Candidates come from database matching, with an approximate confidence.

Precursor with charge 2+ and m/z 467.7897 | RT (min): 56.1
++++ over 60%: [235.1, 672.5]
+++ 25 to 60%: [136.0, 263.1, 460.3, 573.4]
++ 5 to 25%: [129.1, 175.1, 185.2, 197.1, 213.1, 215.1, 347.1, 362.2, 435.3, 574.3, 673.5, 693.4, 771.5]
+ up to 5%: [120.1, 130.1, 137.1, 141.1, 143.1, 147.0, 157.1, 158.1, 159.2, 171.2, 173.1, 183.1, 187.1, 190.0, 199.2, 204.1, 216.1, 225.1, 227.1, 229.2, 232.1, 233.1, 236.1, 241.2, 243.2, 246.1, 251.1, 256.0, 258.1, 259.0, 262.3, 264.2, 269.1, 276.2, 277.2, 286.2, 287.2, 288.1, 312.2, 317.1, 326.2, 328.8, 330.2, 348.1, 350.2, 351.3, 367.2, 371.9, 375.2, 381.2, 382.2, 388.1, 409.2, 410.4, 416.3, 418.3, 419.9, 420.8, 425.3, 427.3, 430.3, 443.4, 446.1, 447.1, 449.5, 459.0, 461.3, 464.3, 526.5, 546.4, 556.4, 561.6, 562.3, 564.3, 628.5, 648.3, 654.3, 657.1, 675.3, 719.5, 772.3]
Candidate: YVVILTAR (99%)
Mods: none | Elemental formula: C44H75N11O11 | Theoretical neutral mass: 933.5648 Da | Matched intensity: 60% | Order not fixed by the main ion series: none
Labelled peaks:
158.1: y1-NH3
175.1: y1
229.2: y2-NH3
235.1: a2
246.1: y2
263.1: b2
330.2: y3-NH3
347.1: y3
362.2: b3
460.3: y4
461.3: y4 isotope
573.4: y5
574.3: y5 isotope
672.5: y6
673.5: y6 isotope
771.5: y7
772.3: y7 isotope

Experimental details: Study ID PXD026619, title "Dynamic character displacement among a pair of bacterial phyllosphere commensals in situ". The study covers Rhizobium sp. Leaf68 and Sphingomonas sp. Leaf257. Two leaf commensal bacteria, Sphingomonas Leaf257 and Rhizobium Leaf68, were recovered from Arabidopsis phyllosphere after mono- or co-colonization and their proteomes compared. Growth on agar served as a reference to in planta conditions. The aim was to test whether co-occurrence shifts proteome allocation. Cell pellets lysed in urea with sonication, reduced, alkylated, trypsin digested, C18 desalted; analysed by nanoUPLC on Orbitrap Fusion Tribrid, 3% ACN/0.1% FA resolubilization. The enzyme used for digestion was trypsin. Instrument: Orbitrap Fusion (fragmentation by HCD). Expect fragment mass errors of up to 0.5 m/z.